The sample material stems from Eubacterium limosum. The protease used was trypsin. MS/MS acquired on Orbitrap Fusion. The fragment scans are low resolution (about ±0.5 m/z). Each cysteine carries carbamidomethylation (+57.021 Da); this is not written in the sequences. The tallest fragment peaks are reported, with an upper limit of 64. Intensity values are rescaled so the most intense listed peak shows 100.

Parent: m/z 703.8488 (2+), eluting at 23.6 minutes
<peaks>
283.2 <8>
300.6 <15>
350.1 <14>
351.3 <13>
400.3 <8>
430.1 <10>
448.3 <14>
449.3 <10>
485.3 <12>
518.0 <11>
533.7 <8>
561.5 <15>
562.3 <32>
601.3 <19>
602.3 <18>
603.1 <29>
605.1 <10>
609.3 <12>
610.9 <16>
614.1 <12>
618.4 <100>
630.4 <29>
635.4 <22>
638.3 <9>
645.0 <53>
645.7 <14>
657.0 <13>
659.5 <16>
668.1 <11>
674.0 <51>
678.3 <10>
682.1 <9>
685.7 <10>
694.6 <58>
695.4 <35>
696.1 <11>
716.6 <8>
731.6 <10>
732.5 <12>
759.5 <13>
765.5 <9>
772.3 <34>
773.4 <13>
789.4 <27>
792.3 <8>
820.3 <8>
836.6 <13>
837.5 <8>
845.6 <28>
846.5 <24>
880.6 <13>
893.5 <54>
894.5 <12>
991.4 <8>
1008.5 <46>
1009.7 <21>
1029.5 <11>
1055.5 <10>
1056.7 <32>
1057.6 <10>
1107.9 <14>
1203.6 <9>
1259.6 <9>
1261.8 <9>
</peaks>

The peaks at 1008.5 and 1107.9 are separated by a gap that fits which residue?
Observed 99.4, residue mass 99.1, matched to valine (V).

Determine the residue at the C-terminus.
Lysine, written K.

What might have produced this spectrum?
LGEVYNIGGNNEK 99%

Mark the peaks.
y5 = 561.5 | b5 = 562.3 | y6-NH3 = 601.3 | y6 = 618.4 | precursor-H2O 2+ = 694.6 | y7 = 731.6 | b7 = 789.4 | y8 = 845.6 | y9-NH3 = 991.4 | y9 = 1008.5 | y9 13C = 1009.7 | y10 = 1107.9

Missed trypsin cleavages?
None were missed.

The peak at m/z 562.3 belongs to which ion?
m/z 562.3 is b5: the first 5 residues (LGEVY), charge 1+.

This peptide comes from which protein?
dTDP-glucose 4,6-dehydratase (B2M23_07230, A0AAC9QSZ8), residues 250 to 262 (other genes whose proteins hold it: 1).